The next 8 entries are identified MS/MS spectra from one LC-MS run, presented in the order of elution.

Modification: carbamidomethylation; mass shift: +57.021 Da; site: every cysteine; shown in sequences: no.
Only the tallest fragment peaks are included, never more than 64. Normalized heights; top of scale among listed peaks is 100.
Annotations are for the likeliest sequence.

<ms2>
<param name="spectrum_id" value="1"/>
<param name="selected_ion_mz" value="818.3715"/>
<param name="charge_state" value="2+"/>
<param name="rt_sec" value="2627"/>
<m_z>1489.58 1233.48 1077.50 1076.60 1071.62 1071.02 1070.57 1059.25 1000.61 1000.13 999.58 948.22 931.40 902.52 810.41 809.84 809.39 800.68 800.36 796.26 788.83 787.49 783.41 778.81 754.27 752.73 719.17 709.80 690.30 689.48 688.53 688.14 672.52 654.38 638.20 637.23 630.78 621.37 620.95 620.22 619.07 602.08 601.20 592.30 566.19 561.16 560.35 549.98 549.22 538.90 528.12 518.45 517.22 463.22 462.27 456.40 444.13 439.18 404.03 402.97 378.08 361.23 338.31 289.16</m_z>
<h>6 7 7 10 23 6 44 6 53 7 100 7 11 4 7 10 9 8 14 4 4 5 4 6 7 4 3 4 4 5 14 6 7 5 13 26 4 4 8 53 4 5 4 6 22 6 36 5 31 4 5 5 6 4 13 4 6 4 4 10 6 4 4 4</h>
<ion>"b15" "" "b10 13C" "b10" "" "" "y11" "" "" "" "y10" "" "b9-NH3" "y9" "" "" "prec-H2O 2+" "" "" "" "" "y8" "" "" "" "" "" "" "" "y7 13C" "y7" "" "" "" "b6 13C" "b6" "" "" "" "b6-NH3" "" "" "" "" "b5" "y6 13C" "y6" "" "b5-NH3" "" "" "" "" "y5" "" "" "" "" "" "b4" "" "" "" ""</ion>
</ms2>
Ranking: {"CAGNYAPDVQPSSAAK": "99%"}
Formula: C68H106N20O25S
Protein match: Branched-chain-amino-acid transaminase (AB1Y20_015676, A0AB34K0Y0)

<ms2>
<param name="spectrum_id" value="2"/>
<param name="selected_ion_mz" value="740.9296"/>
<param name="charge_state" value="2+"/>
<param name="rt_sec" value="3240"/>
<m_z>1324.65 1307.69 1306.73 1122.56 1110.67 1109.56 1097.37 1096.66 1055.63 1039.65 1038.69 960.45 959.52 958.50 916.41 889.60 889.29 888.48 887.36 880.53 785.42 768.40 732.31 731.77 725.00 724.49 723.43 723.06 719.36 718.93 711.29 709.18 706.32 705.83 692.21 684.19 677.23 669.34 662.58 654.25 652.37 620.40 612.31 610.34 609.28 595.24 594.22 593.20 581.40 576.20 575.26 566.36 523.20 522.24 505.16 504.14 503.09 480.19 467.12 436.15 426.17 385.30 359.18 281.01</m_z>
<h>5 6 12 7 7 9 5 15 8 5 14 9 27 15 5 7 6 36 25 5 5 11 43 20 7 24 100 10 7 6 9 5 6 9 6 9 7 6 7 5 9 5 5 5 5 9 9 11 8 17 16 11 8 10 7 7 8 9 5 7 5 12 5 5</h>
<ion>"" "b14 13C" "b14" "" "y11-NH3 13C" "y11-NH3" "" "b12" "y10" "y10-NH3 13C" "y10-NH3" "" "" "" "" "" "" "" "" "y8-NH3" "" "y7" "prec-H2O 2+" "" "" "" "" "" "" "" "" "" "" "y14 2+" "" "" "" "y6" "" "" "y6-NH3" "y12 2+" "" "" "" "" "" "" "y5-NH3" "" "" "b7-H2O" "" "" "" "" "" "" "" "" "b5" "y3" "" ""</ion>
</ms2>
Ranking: {"AVALAGTEVAGRPIR": "99%"}
Formula: C64H113N21O19
Protein match: RRM domain-containing protein (AB1Y20_020853, A0AB34JYM3)

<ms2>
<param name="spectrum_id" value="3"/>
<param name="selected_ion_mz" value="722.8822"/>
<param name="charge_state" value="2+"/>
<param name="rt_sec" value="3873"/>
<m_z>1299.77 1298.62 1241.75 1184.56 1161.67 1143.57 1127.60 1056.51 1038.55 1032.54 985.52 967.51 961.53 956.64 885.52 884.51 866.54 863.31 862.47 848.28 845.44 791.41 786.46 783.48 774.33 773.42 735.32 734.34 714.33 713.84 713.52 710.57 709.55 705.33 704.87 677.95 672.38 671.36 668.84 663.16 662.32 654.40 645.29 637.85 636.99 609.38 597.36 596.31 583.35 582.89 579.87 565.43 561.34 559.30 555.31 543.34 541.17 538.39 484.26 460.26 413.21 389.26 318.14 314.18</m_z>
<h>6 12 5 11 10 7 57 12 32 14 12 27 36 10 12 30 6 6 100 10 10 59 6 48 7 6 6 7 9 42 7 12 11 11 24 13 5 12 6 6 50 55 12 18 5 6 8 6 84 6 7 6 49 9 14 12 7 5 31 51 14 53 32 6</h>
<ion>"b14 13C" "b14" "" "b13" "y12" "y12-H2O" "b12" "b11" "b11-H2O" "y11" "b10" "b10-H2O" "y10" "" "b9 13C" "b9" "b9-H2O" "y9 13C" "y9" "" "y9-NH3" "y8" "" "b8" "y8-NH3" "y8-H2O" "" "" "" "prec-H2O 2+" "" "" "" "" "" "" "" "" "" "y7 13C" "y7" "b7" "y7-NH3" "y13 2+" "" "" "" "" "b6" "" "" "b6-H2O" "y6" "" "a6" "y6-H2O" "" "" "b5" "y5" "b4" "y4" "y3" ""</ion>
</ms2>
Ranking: {"AVLEAVAETTAAGNK": "99%"}
Formula: C61H105N17O23
Protein match: Multifunctional fusion protein (AB1Y20_019795, A0AB34JV15)

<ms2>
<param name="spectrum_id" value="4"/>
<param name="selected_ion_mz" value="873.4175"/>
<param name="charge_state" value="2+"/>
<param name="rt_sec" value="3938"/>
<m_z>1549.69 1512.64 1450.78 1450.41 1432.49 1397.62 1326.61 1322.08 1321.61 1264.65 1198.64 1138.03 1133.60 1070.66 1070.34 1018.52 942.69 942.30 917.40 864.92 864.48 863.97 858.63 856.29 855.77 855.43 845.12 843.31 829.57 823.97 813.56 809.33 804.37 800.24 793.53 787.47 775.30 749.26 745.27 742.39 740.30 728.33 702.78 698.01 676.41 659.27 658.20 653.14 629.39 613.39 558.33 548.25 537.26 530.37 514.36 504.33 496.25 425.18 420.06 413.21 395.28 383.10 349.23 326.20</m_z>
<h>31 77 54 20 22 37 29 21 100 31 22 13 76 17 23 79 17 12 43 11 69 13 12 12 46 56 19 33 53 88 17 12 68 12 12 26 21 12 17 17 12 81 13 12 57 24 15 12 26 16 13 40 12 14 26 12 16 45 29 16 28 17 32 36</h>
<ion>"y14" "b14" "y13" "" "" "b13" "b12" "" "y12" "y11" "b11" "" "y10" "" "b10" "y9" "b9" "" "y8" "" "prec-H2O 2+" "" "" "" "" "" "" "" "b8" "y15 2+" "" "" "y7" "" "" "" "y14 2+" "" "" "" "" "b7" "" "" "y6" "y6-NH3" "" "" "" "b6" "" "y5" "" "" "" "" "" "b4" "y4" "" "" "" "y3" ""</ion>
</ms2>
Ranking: {"VPVEGMDTLQQQADSK": "99%"}
Formula: C72H120N20O28S
Protein match: Choline/carnitine acyltransferase domain-containing protein (AB1Y20_020186, A0AB34JXE7)

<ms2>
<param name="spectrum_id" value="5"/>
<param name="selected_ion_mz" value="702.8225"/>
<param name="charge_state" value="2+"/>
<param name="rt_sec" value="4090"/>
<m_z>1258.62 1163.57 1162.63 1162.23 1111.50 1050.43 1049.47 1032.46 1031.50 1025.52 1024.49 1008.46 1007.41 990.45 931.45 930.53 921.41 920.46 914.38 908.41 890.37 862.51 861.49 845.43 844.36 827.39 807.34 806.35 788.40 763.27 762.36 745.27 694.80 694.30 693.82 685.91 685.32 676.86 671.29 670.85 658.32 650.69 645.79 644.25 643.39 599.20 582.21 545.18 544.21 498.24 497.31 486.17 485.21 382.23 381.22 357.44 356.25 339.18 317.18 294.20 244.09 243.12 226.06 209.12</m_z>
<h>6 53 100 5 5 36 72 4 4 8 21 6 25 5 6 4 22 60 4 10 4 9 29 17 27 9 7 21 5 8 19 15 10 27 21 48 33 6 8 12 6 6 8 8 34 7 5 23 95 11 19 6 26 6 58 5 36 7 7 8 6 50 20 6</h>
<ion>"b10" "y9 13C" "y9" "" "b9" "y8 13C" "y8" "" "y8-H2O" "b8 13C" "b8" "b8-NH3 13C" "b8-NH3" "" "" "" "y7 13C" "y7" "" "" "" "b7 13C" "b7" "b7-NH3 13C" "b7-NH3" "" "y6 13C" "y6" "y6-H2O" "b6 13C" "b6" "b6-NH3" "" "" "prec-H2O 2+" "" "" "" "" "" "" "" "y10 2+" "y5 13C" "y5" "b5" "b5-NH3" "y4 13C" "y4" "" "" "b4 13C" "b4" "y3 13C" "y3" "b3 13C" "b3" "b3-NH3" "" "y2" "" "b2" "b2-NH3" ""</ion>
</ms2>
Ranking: {"NQLENYVYSM(ox)K": "99%"}
Formula: C61H93N15O21S
Protein match: Uncharacterized protein (AB1Y20_014575, A0AB34IES0)

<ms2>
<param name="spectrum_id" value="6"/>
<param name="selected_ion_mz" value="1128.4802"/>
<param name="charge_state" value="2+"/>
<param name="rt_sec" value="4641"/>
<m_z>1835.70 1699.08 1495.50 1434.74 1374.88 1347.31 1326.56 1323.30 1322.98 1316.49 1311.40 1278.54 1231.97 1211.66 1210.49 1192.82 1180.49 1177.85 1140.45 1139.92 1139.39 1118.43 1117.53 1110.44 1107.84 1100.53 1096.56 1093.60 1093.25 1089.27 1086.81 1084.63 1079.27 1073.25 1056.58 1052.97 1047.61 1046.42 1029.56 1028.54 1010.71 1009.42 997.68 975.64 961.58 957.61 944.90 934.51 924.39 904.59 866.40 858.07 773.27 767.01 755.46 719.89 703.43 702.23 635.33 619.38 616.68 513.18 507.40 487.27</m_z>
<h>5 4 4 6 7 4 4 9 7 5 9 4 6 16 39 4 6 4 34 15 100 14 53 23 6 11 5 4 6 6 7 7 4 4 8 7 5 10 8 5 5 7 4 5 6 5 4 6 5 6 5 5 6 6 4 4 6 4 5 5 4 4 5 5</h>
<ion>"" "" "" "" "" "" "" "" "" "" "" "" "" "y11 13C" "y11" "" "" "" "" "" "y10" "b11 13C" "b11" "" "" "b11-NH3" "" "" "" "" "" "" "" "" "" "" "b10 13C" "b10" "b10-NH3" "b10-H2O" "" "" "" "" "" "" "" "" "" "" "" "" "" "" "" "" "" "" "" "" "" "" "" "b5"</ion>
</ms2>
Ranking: {"AVGVCACSQLAPGCGWCSSTK": "90%"}
Formula: C91H146N28O31S4
Protein match: Sulfite exporter TauE/SafE (AB1Y20_001462, A0AB34KC38)

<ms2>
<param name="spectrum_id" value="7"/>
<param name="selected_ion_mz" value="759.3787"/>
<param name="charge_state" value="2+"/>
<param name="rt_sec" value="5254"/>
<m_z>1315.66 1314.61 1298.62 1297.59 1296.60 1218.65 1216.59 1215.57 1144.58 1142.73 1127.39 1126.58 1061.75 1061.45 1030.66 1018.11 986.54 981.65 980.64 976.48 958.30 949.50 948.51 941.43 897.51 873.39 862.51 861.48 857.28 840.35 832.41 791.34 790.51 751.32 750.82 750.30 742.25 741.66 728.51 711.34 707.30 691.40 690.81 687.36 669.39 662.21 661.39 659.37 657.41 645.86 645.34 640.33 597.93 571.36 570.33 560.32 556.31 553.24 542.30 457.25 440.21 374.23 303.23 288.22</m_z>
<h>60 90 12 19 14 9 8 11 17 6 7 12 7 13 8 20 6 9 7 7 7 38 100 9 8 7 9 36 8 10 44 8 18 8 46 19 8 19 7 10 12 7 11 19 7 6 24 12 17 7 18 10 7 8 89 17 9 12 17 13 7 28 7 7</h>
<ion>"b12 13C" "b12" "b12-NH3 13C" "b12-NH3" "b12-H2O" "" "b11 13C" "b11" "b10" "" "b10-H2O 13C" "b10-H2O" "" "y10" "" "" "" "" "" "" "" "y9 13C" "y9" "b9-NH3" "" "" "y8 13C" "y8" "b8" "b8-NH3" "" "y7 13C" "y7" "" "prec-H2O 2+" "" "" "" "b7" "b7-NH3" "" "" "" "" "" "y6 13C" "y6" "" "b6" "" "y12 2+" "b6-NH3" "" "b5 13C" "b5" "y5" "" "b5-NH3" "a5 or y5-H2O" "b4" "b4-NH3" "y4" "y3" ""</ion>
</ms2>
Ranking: {"DINNLSAETWAVKG": "99%"}
Formula: C66H104N18O23
Protein match: E1 ubiquitin-activating enzyme (AB1Y20_016609, A0AB34IAK8)

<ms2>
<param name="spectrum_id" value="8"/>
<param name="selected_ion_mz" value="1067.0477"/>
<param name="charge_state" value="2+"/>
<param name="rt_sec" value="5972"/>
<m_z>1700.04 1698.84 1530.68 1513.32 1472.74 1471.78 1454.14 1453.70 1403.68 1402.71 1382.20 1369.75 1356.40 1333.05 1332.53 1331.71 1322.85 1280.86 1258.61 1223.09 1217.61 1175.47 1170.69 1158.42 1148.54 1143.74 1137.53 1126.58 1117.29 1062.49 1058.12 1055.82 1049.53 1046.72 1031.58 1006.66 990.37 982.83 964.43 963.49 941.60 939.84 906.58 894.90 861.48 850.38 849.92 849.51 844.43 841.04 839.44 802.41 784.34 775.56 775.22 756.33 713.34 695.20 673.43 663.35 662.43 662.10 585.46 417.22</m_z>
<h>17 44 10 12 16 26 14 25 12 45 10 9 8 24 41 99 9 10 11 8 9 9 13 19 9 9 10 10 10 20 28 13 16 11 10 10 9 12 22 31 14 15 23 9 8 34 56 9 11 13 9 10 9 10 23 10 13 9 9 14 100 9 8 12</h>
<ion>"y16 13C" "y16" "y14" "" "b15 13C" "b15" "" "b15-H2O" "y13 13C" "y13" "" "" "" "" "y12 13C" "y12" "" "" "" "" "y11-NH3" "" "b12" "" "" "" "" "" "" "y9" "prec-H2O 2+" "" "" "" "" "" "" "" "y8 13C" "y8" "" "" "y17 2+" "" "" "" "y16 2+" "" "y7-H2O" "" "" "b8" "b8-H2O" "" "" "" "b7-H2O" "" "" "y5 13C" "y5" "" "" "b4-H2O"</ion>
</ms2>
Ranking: {"FSSLPAQAPTAVTSLPNEFR": "90%"}
Formula: C96H149N25O30
Protein match: Mitochondrial-processing peptidase subunit beta (AB1Y20_022992, A0AB34JEX8)

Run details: Taxonomy: Prymnesium parvum. Digest: trypsin. Fragmentation by CID; spectra measured on Orbitrap Fusion. Low-resolution MS/MS; allow 0.5 m/z on fragment masses.